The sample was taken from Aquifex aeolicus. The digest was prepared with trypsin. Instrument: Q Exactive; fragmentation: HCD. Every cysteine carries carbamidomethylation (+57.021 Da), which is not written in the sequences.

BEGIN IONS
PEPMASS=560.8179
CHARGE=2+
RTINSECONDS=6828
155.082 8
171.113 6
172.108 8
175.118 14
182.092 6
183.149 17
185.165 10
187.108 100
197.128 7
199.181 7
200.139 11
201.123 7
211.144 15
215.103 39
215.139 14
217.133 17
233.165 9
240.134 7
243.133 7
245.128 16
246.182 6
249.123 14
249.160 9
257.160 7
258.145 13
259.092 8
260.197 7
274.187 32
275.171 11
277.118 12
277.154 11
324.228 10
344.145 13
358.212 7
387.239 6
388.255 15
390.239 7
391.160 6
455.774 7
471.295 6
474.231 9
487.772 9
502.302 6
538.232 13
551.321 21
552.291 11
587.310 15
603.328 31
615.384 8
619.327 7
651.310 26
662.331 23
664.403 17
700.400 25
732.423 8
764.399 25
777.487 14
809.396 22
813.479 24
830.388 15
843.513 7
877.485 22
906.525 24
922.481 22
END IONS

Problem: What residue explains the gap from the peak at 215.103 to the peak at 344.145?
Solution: The spacing comes out at 129.042. That corresponds to glutamate (E), residue mass 129.043.

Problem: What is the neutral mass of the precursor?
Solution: Computed: 1119.621 Da. Method: (m/z − 1.00728) × 2.

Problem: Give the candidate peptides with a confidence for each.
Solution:
  DVEILYLQK (confidence 0.99)

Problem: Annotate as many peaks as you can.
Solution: 275.171 is y2, 388.255 is y3, 551.321 is y4, 664.403 is y5, 777.487 is y6, 906.525 is y7, 215.103 is b2, 344.145 is b3, 257.160 is y2-H2O, 258.145 is y2-NH3, 187.108 is a2, 390.239 is ILY internal

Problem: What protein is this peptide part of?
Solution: DNA-directed RNA polymerase subunit alpha (rpoA, O66483), residues 94 to 102.

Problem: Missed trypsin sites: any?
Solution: No missed sites.

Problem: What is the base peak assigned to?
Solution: m/z 187.108 = a2; the first 2 residues (DV), charge 1+, minus CO.

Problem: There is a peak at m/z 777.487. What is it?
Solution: The peak at m/z 777.487 is assigned to y6, which represents the last 6 residues (ILYLQK), charge 1+.